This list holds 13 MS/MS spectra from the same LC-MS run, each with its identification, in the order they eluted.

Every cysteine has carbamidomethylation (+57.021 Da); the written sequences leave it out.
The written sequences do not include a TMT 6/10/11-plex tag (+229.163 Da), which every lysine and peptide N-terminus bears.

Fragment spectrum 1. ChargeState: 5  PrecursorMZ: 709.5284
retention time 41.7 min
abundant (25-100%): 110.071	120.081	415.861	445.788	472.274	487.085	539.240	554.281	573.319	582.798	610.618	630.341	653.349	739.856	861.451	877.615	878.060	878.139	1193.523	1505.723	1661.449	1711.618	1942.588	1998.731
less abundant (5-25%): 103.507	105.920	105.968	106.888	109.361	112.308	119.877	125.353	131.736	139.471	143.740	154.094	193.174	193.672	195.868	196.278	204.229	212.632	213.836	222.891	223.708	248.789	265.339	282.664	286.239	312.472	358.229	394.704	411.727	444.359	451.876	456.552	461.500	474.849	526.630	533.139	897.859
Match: GANTGQSSFSTGSM[Oxidation]GSAQHSQVSNEAHVGHANR
Est. probability: 90%
Intensity explained: 26%
Matched peaks: 110.071 = immonium H, 120.081 = immonium F, 358.229 = b2, 472.274 = b3, 554.281 = y5, 573.319 = b4, 630.341 = b5, 653.349 = y6, 861.451 = y8, 1505.723 = y14

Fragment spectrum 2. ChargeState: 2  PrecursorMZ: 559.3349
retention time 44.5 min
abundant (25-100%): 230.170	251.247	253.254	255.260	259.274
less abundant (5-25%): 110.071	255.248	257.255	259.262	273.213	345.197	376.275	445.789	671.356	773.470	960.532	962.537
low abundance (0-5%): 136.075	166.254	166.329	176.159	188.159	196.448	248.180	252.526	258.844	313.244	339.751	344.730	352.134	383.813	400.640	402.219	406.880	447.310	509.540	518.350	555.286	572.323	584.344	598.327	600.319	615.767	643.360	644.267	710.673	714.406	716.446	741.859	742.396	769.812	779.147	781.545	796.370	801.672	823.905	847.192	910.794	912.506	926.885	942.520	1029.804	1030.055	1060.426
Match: DGPTAAK
Est. probability: 90%
Intensity explained: 18%
Matched peaks: 230.170 = intact tag, 345.197 = b1, 376.275 = y1, 402.219 = b2, 447.310 = y2, 518.350 = y3, 572.323 = a4, 600.319 = b4, 643.360 = a5, 671.356 = b5, 716.446 = y5, 742.396 = b6, 773.470 = y6

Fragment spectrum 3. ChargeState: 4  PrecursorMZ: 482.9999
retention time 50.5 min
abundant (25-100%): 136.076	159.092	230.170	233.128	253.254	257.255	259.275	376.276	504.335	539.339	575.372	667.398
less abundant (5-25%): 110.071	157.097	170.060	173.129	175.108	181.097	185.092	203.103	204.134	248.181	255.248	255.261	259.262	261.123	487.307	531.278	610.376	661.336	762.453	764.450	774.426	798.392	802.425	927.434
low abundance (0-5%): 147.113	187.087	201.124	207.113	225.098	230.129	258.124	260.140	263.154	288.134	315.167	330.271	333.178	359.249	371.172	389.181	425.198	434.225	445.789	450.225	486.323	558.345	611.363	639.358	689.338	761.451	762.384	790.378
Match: HSTQDEYGTAAYK
Est. probability: 90%
Intensity explained: 29%
Matched peaks: 110.071 = immonium H, 136.076 = immonium Y, 230.170 = intact tag, 333.178 = b4-H2O 2+, 359.249 = y1-NH3, 376.276 = y1, 539.339 = y2, 610.376 = y3, 764.450 = y5-H2O, 798.392 = b5, 927.434 = b6

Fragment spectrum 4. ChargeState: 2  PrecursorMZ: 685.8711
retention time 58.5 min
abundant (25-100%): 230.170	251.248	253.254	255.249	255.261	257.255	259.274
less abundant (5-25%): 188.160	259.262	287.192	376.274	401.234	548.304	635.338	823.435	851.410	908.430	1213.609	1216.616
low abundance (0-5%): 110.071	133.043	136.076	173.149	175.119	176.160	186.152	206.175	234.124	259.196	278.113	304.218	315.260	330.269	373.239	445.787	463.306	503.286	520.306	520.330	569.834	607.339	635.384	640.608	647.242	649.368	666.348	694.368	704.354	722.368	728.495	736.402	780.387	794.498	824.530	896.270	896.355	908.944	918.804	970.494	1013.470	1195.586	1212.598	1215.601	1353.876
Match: GNFSSEGSK
Est. probability: 90%
Intensity explained: 20%
Matched peaks: 230.170 = intact tag, 259.196 = a1, 287.192 = b1, 373.239 = a2, 376.274 = y1, 401.234 = b2, 463.306 = y2, 520.306 = a3, 520.330 = y3, 548.304 = b3, 607.339 = a4, 635.338 = b4, 649.368 = y4, 694.368 = a5, 704.354 = b5-H2O, 722.368 = b5, 736.402 = y5, 823.435 = y6, 851.410 = b6, 908.430 = b7, 970.494 = y7

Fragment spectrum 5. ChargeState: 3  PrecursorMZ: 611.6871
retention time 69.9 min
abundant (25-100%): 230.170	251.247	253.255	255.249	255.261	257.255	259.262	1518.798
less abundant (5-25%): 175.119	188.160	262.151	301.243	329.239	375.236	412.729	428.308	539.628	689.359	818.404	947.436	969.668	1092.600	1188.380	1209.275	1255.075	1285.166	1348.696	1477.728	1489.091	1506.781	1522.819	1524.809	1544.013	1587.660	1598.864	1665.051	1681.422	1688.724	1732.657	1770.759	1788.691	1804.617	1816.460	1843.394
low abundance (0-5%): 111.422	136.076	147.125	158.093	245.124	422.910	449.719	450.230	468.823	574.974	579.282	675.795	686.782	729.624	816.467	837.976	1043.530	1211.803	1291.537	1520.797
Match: VVTKEEGQELSR
Est. probability: 90%
Intensity explained: 18%
Matched peaks: 158.093 = y1-NH3, 175.119 = y1, 230.170 = intact tag, 245.124 = y2-NH3, 262.151 = y2, 301.243 = a1, 329.239 = b1, 375.236 = y3, 428.308 = b2, 689.359 = y6, 818.404 = y7, 947.436 = y8

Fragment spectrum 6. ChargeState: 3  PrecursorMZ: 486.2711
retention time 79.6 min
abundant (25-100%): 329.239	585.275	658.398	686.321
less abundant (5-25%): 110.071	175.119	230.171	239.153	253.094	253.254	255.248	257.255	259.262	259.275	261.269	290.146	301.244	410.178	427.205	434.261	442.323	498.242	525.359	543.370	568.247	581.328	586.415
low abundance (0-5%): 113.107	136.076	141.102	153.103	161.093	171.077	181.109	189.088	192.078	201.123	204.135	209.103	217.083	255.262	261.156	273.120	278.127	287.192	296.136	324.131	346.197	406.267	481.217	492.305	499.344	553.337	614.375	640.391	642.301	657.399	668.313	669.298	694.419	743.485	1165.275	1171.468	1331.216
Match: VITDITSAHDR
Est. probability: 99%
Intensity explained: 75%
Matched peaks: 110.071 = immonium H, 161.093 = int. TS-CO, 171.077 = int. TS-H2O, 175.119 = y1, 181.109 = int. AH-CO, 189.088 = int. TS, 209.103 = int. AH, 217.083 = int. TD, 230.171 = intact tag, 253.094 = int. HD, 273.120 = y2-NH3, 278.127 = int. SAH-H2O, 290.146 = y2, 296.136 = int. SAH, 301.244 = a1, 324.131 = int. AHD, 329.239 = b1, 410.178 = y3-NH3, 427.205 = y3, 442.323 = b2, 481.217 = y4-NH3, 498.242 = y4, 525.359 = b3-H2O, 543.370 = b3, 568.247 = y5-NH3, 585.275 = y5, 640.391 = b4-H2O, 658.398 = b4, 668.313 = y6-H2O, 669.298 = y6-NH3, 686.321 = y6

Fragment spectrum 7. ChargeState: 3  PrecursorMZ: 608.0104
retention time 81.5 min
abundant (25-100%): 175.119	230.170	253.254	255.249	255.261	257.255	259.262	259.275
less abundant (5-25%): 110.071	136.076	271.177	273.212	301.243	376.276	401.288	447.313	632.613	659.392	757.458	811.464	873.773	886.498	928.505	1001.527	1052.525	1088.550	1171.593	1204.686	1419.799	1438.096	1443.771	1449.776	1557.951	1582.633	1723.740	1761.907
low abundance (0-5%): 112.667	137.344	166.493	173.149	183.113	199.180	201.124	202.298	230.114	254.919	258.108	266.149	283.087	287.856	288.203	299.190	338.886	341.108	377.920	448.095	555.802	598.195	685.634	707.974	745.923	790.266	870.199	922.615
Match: KM[Oxidation]SDEVQEIIR
Est. probability: 90%
Intensity explained: 18%
Matched peaks: 175.119 = y1, 230.170 = intact tag, 271.177 = y2-NH3, 288.203 = y2, 401.288 = y3, 757.458 = y6, 886.498 = y7, 1001.527 = y8, 1088.550 = y9, 1171.593 = y10-CH4SO

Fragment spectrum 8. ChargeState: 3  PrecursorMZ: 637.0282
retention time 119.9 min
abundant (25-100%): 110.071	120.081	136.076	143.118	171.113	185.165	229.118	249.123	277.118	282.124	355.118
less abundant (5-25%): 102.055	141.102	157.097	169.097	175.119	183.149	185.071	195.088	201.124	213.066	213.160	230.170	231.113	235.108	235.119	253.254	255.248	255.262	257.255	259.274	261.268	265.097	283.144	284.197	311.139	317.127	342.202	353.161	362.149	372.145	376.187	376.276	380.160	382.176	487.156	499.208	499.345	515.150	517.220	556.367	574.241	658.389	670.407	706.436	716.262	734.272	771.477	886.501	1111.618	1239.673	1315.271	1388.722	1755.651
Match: VAVGNQPQDIEIQIR
Est. probability: 90%
Intensity explained: 9%
Matched peaks: 102.055 = immonium E, 175.119 = y1, 230.170 = intact tag, 499.345 = b3, 556.367 = b4, 658.389 = y5, 670.407 = b5, 771.477 = y6, 886.501 = y7, 1111.618 = y9, 1239.673 = y10

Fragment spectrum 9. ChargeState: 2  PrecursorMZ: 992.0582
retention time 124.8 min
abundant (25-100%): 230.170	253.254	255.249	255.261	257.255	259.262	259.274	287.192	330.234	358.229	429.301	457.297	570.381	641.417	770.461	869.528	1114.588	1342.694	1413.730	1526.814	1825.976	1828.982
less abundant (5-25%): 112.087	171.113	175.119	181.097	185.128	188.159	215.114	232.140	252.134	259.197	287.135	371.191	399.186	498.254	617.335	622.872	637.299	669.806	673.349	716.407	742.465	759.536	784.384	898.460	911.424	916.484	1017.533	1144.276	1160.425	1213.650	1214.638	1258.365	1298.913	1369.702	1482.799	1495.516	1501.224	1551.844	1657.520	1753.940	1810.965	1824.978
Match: GAVLAEVPTAEVTGQVGR
Est. probability: 99%
Intensity explained: 58%
Matched peaks: 112.087 = immonium R-NH3, 171.113 = int. AV, 175.119 = y1, 185.128 = int. LA, 215.114 = y2-NH3, 230.170 = intact tag, 232.140 = y2, 259.197 = a1, 287.135 = int. TGQ, 287.192 = b1, 330.234 = a2, 358.229 = b2, 399.186 = int. PTAE, 429.301 = a3, 457.297 = b3, 498.254 = int. PTAEV, 570.381 = b4, 617.335 = y6, 641.417 = b5, 716.407 = y7, 742.465 = a6, 770.461 = b6, 869.528 = b7, 916.484 = y9, 1017.533 = y10, 1114.588 = y11, 1213.650 = y12, 1342.694 = y13, 1413.730 = y14, 1526.814 = y15

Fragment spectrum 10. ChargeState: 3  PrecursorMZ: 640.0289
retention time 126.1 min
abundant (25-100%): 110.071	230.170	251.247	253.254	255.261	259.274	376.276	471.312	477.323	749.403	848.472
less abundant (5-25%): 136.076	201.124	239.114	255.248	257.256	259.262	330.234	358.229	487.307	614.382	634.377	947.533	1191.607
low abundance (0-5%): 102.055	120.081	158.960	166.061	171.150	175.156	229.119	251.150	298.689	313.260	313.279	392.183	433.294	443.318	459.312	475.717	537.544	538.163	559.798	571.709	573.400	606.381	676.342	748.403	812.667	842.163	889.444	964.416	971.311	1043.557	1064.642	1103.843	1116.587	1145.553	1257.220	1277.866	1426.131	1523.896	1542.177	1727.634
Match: QIYDVVEDLHTK
Est. probability: 99%
Intensity explained: 56%
Matched peaks: 102.055 = immonium E, 110.071 = immonium H, 136.076 = immonium Y, 201.124 = int. VE-CO, 229.119 = int. VE, 230.170 = intact tag, 239.114 = int. HT, 251.150 = int. LH, 298.689 = y3-H2O 2+, 330.234 = a1, 358.229 = b1, 376.276 = y1, 392.183 = int. IYD, 443.318 = a2, 459.312 = y2-H2O, 471.312 = b2, 477.323 = y2, 606.381 = a3, 614.382 = y3, 634.377 = b3, 749.403 = b4, 848.472 = b5, 947.533 = b6, 1191.607 = b8

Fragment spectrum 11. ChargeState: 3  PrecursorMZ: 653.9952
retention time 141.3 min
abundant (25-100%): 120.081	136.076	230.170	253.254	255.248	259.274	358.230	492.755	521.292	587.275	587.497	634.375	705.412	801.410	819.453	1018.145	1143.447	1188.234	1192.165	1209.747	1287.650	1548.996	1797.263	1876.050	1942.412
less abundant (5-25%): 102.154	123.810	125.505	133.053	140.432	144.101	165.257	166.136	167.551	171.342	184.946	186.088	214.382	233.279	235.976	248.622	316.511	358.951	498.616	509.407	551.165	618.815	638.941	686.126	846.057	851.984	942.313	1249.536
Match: GAYLANFETLEEAM[Oxidation]R
Est. probability: 90%
Intensity explained: 34%
Matched peaks: 120.081 = immonium F, 136.076 = immonium Y, 230.170 = intact tag, 358.230 = b2, 521.292 = b3, 587.275 = y5-CH4SO, 634.375 = b4, 705.412 = b5, 801.410 = y7-CH4SO, 819.453 = b6

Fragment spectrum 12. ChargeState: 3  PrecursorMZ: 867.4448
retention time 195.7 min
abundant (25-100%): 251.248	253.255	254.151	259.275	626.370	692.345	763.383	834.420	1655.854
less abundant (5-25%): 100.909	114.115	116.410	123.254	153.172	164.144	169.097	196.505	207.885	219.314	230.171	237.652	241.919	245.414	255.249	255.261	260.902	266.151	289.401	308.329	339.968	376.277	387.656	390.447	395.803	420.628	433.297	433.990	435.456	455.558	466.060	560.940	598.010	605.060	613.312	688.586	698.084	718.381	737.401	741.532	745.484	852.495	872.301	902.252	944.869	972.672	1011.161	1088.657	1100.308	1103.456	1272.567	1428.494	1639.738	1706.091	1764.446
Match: EAFDAAIAELDNLDQESYK
Est. probability: 90%
Intensity explained: 24%
Matched peaks: 230.171 = intact tag, 376.277 = y1, 613.312 = y8 2+, 626.370 = y3, 692.345 = b4, 737.401 = y4-H2O, 763.383 = b5, 834.420 = b6

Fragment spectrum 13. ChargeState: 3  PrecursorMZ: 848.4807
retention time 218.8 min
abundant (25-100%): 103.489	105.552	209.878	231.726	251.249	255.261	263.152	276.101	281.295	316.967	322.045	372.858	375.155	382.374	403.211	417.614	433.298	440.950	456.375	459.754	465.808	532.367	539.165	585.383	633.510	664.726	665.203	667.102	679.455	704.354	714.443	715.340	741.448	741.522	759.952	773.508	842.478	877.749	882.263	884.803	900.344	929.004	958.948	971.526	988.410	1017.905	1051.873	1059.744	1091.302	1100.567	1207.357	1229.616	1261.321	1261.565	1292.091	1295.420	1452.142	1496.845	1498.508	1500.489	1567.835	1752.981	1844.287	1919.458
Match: EILQEEEELSEIVQLVGK
Est. probability: 90%
Intensity explained: 19%
Matched peaks: 433.298 = y2, 532.367 = y3, 585.383 = b3, 773.508 = y5, 842.478 = b5, 971.526 = b6, 1100.567 = b7, 1229.616 = b8

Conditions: Material from Mytilus galloprovincialis was analysed. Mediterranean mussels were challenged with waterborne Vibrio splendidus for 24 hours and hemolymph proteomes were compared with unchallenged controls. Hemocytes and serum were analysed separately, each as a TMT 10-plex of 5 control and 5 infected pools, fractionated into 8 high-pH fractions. Recorded for this sample: run type: fraction series; material: hemocytes; tmt mix: 5 control and 5 Vibrio splendidus infected pools; fraction: high pH fraction 4. The peptides result from digestion with trypsin. Mass spectrometer: LTQ Orbitrap Elite.